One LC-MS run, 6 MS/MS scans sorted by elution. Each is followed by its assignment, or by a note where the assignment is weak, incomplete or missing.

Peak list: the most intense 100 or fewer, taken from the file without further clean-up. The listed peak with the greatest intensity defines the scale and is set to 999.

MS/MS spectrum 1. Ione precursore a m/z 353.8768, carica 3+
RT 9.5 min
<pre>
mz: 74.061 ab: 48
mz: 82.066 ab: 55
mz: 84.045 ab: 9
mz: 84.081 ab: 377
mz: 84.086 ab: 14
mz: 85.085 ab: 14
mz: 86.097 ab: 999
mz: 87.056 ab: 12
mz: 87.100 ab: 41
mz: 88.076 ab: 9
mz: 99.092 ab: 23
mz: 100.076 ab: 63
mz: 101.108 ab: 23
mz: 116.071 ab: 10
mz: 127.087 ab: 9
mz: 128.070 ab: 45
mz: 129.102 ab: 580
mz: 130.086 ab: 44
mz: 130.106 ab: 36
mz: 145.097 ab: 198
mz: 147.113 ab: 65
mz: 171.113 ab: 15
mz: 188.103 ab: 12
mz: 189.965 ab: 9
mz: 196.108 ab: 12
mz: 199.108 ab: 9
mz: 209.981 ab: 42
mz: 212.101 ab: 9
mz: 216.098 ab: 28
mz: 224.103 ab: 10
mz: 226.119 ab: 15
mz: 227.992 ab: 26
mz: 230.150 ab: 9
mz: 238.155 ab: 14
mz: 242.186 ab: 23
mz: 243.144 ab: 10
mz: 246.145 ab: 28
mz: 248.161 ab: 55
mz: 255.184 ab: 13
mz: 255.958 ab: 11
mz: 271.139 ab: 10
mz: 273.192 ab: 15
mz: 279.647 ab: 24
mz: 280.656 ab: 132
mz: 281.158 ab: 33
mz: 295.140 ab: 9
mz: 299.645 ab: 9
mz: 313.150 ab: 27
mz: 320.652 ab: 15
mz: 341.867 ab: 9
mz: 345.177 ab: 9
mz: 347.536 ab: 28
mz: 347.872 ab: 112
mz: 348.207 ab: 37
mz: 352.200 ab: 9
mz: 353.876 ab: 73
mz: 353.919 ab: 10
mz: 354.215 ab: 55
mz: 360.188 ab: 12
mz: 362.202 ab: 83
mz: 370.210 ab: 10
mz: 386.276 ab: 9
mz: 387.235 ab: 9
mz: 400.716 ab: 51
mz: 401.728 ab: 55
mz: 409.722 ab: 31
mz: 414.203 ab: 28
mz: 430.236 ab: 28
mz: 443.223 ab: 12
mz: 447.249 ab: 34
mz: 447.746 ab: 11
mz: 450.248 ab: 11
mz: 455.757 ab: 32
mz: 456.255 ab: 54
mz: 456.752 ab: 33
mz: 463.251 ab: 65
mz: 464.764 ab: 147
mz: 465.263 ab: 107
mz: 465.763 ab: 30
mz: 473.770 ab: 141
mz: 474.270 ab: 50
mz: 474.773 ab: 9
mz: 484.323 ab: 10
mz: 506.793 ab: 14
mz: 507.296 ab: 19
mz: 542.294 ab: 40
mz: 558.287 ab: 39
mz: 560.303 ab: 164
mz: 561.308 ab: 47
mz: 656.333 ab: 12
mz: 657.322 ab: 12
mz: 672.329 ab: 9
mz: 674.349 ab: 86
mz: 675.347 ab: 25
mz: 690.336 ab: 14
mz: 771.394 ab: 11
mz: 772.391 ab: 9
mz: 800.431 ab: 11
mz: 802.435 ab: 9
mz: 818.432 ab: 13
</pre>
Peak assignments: -
Putative IDs: unknown

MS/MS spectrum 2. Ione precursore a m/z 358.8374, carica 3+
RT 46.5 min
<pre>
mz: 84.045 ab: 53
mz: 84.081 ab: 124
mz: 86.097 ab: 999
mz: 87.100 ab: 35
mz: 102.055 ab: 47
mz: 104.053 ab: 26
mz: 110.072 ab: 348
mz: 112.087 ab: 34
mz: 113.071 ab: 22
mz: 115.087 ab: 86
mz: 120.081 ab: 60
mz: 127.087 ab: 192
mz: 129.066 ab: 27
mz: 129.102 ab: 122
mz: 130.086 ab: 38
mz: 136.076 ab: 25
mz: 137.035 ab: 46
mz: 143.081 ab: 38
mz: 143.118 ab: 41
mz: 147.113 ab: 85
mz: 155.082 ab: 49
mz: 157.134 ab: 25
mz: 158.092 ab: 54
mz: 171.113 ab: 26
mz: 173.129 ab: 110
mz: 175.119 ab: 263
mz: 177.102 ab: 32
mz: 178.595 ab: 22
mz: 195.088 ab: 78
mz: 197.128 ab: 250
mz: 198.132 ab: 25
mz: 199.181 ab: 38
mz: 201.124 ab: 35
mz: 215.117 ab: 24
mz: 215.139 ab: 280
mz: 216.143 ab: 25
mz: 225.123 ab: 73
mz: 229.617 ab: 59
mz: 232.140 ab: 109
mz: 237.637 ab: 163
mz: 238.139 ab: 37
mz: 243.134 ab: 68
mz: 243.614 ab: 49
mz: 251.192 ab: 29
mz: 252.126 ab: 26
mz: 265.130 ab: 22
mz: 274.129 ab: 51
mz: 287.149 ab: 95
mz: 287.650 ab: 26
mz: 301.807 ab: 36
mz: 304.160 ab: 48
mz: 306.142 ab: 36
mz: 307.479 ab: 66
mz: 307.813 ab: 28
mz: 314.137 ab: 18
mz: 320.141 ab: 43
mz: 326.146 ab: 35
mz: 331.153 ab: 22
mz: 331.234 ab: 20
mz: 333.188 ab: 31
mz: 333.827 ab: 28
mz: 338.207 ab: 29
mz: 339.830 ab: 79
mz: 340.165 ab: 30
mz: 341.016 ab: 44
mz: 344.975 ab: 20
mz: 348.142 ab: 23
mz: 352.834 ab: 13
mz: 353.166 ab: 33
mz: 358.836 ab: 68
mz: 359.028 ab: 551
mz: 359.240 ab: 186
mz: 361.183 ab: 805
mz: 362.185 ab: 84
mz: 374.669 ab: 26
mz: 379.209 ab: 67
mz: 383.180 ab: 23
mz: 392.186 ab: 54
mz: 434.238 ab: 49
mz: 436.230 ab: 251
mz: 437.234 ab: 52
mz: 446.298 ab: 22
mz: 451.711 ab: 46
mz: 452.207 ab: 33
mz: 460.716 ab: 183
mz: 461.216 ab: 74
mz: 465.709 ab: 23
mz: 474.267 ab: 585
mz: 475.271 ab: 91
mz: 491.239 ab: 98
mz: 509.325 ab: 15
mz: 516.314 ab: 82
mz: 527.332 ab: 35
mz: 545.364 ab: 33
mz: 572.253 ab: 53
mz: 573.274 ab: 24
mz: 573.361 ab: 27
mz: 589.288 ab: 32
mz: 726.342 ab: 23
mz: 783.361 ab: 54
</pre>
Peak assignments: 175.119 -> y1 +R | 232.140 -> y2 +G | 379.209 -> y3 +F | 436.230 -> y4 +G | 589.288 -> y5 +H[Oxidation] | 726.342 -> y6 +H | 783.361 -> y7 +G | 392.186 -> y7++ | 460.716 -> y8++ +H | 307.479 -> y8+++ | 339.830 -> y9+++ +P | 155.082 -> b2 +GP | 243.614 -> b5++ +HGH | 320.141 -> b6++ +H[Oxidation] | 158.092 -> y1-NH3 | 215.117 -> y2-NH3 | 572.253 -> y5-NH3 | 274.129 -> b3-H2O | 331.153 -> b4-H2O | 127.087 -> a2 | 352.834 -> precursor-H2O+++ | 353.166 -> precursor-NH3+++ | 358.836 -> precursor+++ | 348.142 -> int. GHH[Oxidation] | 110.072 -> H immonium | 112.087 -> R-NH3 immonium | 120.081 -> F immonium | 307.813 -> y8+++ 13C | 340.165 -> y9+++ 13C | 437.234 -> y4 13C | 461.216 -> y8++ 13C
Putative IDs:
- GPHGHH[Oxidation]GFGR (0.55)
- GPHGH[Oxidation]HGFGR (0.15)
The doubt is over which residue is modified.

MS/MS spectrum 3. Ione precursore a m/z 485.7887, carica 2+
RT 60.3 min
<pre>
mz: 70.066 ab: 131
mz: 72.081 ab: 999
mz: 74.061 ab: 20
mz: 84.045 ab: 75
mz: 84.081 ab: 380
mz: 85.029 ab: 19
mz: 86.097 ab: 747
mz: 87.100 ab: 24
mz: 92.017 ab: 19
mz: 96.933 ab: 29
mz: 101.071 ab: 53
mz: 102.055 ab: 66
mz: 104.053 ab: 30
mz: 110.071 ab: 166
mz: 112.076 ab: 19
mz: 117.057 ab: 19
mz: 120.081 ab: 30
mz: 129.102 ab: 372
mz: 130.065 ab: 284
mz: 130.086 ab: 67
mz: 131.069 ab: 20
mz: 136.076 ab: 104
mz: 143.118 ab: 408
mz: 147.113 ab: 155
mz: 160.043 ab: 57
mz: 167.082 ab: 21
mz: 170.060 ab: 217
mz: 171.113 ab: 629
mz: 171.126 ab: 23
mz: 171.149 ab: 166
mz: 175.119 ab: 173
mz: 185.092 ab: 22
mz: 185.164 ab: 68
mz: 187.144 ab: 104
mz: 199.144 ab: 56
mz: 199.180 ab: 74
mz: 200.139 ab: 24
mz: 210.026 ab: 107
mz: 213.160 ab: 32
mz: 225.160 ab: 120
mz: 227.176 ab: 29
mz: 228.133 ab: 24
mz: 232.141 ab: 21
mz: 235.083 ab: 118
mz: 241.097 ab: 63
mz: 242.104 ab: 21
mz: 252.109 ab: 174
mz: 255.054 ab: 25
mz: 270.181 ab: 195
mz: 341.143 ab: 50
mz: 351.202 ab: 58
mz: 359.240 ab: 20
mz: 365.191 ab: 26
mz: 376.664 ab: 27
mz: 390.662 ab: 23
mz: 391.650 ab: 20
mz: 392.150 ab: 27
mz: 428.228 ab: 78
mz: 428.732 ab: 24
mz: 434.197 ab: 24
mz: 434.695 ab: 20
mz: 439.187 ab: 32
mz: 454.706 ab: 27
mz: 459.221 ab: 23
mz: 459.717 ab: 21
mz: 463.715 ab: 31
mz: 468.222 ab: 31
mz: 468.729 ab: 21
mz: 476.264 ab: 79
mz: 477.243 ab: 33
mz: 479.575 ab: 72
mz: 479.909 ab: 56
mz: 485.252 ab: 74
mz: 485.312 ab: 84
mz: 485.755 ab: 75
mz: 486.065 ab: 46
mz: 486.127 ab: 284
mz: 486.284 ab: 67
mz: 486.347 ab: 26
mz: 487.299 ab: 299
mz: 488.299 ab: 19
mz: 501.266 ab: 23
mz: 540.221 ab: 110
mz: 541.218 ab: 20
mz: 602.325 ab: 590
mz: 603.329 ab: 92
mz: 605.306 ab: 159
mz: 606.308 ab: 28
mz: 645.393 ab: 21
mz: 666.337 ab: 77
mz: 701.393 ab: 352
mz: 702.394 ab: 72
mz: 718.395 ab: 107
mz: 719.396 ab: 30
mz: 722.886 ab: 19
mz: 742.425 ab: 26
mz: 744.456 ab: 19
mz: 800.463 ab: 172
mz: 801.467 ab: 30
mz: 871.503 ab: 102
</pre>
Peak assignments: 175.119 -> y1 +R | 359.240 -> y3 +LA | 602.325 -> y5 +N[Deamidated]Q | 701.393 -> y6 +V | 351.202 -> y6++ | 800.463 -> y7 +V | 871.503 -> y8 +A | 171.113 -> b2 +VA | 270.181 -> b3 +V | 143.118 -> a2 | 171.149 -> int. VV-CO | 199.144 -> int. VV | 72.081 -> V immonium | 84.045 -> Q-NH3 immonium | 86.097 -> L/I immonium | 101.071 -> Q immonium | 87.100 -> L/I immonium 13C | 603.329 -> y5 13C | 702.394 -> y6 13C | 801.467 -> y7 13C
Putative IDs:
- VAVVN[Deamidated]QLAR (0.90)
- VAVVNQ[Deamidated]LAR (0.05)
The doubt is over which residue is modified.
Formula: C42H75N13O13
Share of listed intensity explained: 47%
Cleavages seen: 6 of 8
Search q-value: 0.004
Source protein: Spectrin beta chain (beta-Spec, Q00963)

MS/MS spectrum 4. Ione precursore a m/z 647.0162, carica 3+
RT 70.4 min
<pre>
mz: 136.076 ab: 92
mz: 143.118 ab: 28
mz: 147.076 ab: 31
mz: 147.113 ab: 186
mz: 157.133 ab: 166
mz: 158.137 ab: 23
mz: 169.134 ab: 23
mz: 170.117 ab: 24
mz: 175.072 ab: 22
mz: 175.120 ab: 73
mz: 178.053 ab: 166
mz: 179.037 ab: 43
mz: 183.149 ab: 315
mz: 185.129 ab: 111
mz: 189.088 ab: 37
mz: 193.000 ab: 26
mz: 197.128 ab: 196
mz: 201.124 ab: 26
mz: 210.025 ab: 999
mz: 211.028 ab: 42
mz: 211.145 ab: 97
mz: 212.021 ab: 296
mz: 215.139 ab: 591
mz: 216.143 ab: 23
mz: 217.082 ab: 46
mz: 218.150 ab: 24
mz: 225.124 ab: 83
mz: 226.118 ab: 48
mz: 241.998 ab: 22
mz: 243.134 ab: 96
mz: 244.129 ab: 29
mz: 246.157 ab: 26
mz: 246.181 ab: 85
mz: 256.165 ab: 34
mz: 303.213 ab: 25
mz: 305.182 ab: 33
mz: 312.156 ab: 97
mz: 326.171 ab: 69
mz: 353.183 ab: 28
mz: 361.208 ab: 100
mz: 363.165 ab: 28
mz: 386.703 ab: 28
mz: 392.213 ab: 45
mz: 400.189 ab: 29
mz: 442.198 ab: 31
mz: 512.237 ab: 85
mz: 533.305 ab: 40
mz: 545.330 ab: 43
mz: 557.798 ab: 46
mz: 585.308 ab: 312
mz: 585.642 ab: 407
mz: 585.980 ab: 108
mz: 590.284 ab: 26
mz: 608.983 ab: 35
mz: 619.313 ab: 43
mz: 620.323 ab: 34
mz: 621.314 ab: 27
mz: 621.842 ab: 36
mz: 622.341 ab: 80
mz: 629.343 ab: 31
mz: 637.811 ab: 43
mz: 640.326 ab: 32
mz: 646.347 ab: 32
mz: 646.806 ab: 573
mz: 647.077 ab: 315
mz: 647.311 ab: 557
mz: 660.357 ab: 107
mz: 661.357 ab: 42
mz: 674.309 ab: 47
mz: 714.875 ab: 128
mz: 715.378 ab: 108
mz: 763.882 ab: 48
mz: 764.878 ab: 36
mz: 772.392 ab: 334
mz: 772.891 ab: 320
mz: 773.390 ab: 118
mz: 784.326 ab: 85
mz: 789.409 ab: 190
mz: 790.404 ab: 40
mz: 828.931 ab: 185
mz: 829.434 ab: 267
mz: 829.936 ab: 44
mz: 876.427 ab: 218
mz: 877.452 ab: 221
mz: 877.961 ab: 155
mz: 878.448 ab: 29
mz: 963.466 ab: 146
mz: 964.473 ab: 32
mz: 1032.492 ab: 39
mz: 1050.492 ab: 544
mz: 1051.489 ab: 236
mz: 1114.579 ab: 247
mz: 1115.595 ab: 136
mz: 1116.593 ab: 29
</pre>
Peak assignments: 147.113 -> y1 +K | 303.213 -> y2 +R | 533.305 -> y4 +TE | 1114.579 -> y9 | 557.798 -> y9++ | 621.842 -> y10++ +K | 714.875 -> y12++ +AD | 772.392 -> y13++ +D | 828.931 -> y14++ +L | 877.452 -> y15++ +P | 585.308 -> y15+++ | 608.983 -> y16+++ +A | 185.129 -> b2 +IA | 386.703 -> y6-NH3++ | 763.882 -> y13-NH3++ | 157.133 -> a2 | 326.171 -> int. PLD | 512.237 -> int. PLDAD | 640.326 -> int. PLDADK | 158.137 -> a2 13C | 585.642 -> y15+++ 13C | 585.980 -> y15+++ 13C2 | 622.341 -> y10++ 13C | 715.378 -> y12++ 13C | 772.891 -> y13++ 13C | 773.390 -> y13++ 13C2 | 829.434 -> y14++ 13C | 829.936 -> y14++ 13C2 | 877.961 -> y15++ 13C
Putative IDs:
- IAPLDADKPLDQQTERK with an M+1 precursor (0.99)
Formula: C83H140N24O29
Share of listed intensity explained: 34%
Cleavages seen: 10 of 16
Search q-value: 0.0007
Source protein: IGF-II mRNA-binding protein, isoform L (Imp, M9NF14)

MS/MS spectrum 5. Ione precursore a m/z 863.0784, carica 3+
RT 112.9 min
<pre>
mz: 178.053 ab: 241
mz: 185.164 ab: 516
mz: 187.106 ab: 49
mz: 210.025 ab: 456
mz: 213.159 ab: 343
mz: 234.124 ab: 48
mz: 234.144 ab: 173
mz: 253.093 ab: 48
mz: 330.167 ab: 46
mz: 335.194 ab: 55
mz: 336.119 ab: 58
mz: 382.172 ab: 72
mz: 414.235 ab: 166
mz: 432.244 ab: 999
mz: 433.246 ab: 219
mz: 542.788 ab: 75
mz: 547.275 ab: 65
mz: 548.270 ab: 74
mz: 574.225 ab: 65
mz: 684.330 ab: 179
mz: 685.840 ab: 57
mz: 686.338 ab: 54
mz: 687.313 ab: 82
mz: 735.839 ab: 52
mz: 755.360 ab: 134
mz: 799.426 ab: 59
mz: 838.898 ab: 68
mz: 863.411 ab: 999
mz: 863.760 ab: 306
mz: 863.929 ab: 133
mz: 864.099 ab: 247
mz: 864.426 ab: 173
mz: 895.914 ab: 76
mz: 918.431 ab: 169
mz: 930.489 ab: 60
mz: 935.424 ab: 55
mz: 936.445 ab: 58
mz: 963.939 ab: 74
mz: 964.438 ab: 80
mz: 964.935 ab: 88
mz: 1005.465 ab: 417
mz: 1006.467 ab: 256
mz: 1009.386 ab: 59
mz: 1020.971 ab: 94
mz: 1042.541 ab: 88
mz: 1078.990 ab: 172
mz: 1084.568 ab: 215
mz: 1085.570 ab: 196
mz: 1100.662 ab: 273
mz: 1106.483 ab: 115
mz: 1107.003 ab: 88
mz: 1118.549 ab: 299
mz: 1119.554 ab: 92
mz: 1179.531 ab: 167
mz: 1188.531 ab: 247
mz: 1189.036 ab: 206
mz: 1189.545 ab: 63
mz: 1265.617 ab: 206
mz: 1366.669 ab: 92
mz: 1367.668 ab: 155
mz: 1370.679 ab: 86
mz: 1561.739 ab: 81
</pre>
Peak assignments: 234.144 -> y2 +SK | 335.194 -> y3 +T | 432.244 -> y4 +P | 547.275 -> y5 +D | 684.330 -> y6 +H | 755.360 -> y7 +A | 918.431 -> y8 +Y | 1005.465 -> y9 +S | 1118.549 -> y10 +I | 1265.617 -> y11 +F | 1366.669 -> y12 +T | 963.939 -> y17++ | 213.159 -> b2 +VL | 548.270 -> b5 +YGD | 1020.971 -> b18++ | 414.235 -> y4-H2O | 1179.531 -> y21-NH3++ | 185.164 -> a2 | 253.093 -> int. HD | 336.119 -> int. YGD | 433.246 -> y4 13C | 964.438 -> y17++ 13C | 964.935 -> y17++ 13C2 | 1006.467 -> y9 13C | 1119.554 -> y10 13C
Putative IDs:
- VLYGDLHNN[Deamidated]GHTFISYAHDPTSK (0.75)
- VLYGDLHN[Deamidated]NGHTFISYAHDPTSK (0.15)
Source protein: Phenoloxidase 2 (PPO2, Q9V521)

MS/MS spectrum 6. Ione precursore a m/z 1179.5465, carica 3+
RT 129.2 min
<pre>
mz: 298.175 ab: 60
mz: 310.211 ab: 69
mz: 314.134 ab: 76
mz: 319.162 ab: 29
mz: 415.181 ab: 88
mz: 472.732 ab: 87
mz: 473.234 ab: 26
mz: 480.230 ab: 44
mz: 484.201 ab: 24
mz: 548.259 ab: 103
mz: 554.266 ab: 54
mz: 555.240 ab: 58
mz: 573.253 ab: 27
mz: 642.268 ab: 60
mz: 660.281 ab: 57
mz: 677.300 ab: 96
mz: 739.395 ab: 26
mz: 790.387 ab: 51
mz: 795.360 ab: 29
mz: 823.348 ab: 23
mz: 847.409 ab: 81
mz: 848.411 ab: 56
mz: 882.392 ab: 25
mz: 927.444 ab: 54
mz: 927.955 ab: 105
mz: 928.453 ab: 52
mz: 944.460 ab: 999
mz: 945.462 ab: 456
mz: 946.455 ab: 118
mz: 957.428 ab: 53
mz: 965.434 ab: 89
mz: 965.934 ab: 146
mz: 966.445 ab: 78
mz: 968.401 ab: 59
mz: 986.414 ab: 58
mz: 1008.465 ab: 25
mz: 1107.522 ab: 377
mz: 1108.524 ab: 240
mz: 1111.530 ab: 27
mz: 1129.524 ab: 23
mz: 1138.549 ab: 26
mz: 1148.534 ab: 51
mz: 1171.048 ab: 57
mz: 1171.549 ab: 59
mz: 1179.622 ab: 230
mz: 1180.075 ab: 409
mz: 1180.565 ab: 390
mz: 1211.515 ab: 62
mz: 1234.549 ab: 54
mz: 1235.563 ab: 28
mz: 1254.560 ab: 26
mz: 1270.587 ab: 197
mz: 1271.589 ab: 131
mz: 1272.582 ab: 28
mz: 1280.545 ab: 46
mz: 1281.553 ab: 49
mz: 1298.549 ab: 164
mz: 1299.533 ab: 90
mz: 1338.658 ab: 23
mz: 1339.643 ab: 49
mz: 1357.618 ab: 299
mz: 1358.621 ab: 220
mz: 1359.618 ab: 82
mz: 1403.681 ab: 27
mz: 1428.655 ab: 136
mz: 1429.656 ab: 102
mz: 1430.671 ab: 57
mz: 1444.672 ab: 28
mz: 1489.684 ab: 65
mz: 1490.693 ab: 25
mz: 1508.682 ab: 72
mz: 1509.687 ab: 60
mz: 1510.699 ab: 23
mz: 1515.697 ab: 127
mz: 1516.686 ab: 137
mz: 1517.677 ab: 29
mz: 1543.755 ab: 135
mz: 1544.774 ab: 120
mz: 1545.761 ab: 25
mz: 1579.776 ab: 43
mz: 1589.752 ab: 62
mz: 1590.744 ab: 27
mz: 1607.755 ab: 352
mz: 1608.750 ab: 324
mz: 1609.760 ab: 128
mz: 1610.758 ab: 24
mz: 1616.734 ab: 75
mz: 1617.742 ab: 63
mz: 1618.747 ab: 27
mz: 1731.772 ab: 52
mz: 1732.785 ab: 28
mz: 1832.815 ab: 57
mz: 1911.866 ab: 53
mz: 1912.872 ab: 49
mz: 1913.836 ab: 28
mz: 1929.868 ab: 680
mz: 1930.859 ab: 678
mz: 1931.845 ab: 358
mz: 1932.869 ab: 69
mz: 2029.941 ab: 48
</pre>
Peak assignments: 548.259 -> y5 | 677.300 -> y6 +E | 790.387 -> y7 +I | 847.409 -> y8 +G | 944.460 -> y9 +P | 472.732 -> y9++ | 1107.522 -> y10 +Y | 554.266 -> y10++ | 1270.587 -> y11 +Y | 1357.618 -> y12 +S | 1428.655 -> y13 +A | 1515.697 -> y14 +S | 1616.734 -> y15 +T | 1731.772 -> y16 +D | 1832.815 -> y17 +T | 1929.868 -> y18 +P | 965.434 -> y18++ | 480.230 -> b4 | 1211.515 -> b11 | 1298.549 -> b12 +S | 1508.682 -> b14 +PL | 1607.755 -> b15 +V | 660.281 -> y6-NH3 | 1911.866 -> y18-H2O | 1111.530 -> y21-NH3++ | 1234.549 -> b12-CH4SO | 1280.545 -> b12-H2O | 1543.755 -> b15-CH4SO | 1589.752 -> b15-H2O | 298.175 -> int. LSP | 310.211 -> int. PLV | 314.134 -> int. PTD | 415.181 -> int. PTDT | 573.253 -> int. PTDTSA | 473.234 -> y9++ 13C | 848.411 -> y8 13C | 945.462 -> y9 13C | 965.934 -> y18++ 13C | 1108.524 -> y10 13C | 1271.589 -> y11 13C | 1272.582 -> y11 13C2 | 1281.553 -> b12-H2O 13C | 1358.621 -> y12 13C | 1359.618 -> y12 13C2 | 1429.656 -> y13 13C | 1430.671 -> y13 13C2 | 1509.687 -> b14 13C | 1510.699 -> b14 13C2 | 1590.744 -> b15-H2O 13C | 1608.750 -> b15 13C | 1609.760 -> b15 13C2 | 1610.758 -> b15 13C3 | 1617.742 -> y15 13C | 1618.747 -> y15 13C2 | 1732.785 -> y16 13C | 1912.872 -> y18-H2O 13C | 1930.859 -> y18 13C
Putative IDs:
- GM[Oxidation]KFN[Deamidated]GTGQC[Carbamidomethyl]LSPLVPTDTSASYYPGIEGC[Carbamidomethyl]GVR (0.90)
Formula: C151H234N40O52S3
Share of listed intensity explained: 71%
Cleavages seen: 18 of 32
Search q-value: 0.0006
Source protein: Protein smoothened (smo, P91682)

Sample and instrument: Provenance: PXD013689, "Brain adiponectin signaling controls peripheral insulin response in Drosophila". Sample organism: Drosophila melanogaster. The protease here was trypsin. The peptides were measured on Q Exactive.